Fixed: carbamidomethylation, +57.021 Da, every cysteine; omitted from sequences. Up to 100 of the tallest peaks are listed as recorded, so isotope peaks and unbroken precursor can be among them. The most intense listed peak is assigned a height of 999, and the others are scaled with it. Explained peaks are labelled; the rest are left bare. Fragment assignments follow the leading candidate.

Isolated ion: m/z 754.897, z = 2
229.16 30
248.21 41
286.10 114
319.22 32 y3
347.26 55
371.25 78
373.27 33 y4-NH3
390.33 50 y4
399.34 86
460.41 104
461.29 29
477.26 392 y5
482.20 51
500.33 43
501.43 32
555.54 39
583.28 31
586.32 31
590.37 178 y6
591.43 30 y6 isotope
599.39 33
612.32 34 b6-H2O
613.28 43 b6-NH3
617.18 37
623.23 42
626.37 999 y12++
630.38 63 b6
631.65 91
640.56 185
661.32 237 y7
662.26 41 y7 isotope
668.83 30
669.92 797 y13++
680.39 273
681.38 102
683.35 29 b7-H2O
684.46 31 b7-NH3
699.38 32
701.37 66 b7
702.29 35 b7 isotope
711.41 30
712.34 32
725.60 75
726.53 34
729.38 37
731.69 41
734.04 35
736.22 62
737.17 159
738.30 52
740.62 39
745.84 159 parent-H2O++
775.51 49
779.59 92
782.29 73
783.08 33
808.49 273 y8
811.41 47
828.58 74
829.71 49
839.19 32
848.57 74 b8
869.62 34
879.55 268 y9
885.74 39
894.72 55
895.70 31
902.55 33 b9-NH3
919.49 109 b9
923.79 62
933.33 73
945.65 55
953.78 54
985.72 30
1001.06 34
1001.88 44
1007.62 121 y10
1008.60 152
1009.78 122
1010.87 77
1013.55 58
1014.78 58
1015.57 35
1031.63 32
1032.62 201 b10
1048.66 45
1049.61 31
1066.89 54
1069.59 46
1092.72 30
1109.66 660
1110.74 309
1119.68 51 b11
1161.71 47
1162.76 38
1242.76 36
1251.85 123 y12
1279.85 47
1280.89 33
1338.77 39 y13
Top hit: GISPFQAFAISAGSR
Estimated probability: 0.99
PTMs: none
Theoretical neutral mass: 1507.7783 Da
Share of listed intensity explained: 47%
Bonds covered: 10 of 14
Protein match: Sodium:alanine symporter family protein (NWMN_1269, A0A0H3K8F6)
Position in protein: 71-85
Neutral mass: 1507.779 Da
Stretches of unproven order: G1-I2, P4-F5, G13-R15

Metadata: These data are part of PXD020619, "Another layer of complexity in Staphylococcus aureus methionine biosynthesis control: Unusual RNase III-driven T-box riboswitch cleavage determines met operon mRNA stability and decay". Sampled organism(s): Staphylococcus aureus subsp. aureus str. Newman. Experimental condition: strain: Newman; material: cells; medium: chemically defined medium without methionine; treatment: methionine addition after methionine deprivation; dose: 10 mM methionine; time: 240 min after methionine addition; method: Orbitrap Elite, label-free. Protein cleavage by trypsin. Fragmentation was carried out by CID. MS2 resolution: low (0.5 m/z tolerance).